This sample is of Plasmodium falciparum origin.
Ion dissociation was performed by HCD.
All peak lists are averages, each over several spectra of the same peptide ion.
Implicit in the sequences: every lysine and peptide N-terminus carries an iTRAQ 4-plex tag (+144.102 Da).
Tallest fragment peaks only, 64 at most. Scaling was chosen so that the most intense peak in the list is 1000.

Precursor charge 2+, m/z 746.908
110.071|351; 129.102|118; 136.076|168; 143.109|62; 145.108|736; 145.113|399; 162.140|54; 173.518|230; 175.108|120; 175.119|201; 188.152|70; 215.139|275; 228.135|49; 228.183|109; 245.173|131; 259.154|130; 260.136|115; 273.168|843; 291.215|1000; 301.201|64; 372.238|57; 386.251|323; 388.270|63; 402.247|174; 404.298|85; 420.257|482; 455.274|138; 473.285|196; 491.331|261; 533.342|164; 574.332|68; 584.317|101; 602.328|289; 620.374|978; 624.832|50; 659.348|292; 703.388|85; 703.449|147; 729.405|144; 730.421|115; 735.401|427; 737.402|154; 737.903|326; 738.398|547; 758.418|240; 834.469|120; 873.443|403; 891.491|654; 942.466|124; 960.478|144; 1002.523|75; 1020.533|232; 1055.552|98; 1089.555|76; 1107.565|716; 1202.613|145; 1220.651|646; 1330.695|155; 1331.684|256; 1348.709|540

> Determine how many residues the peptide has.
A total of 11 residues.

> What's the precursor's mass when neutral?
The calculation (m/z − 1.00728) × 2 returns 1491.801 Da.

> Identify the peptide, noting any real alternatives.
1. QLSEGVDSIEK: secure, 99%

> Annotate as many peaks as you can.
145.108 (tag ion); 245.173 (a1+); 273.168 (b1+); 291.215 (y1+); 386.251 (b2+); 402.247 (y2-H2O+); 420.257 (y2+); 455.274 (b3-H2O+); 473.285 (b3+); 533.342 (y3+); 574.332 (a4+); 584.317 (b4-H2O+); 602.328 (b4+); 620.374 (y4+); 659.348 (b5+); 730.421 (a6+); 735.401 (y5+); 737.903 (precursor-H2O++); 738.398 (precursor-NH3++); 758.418 (b6+); 834.469 (y6+); 873.443 (b7+); 891.491 (y7+); 942.466 (b8-H2O+); 960.478 (b8+); 1002.523 (y8-H2O+); 1020.533 (y8+); 1055.552 (b9-H2O+); 1089.555 (y9-H2O+); 1107.565 (y9+); 1202.613 (b10+); 1220.651 (y10+)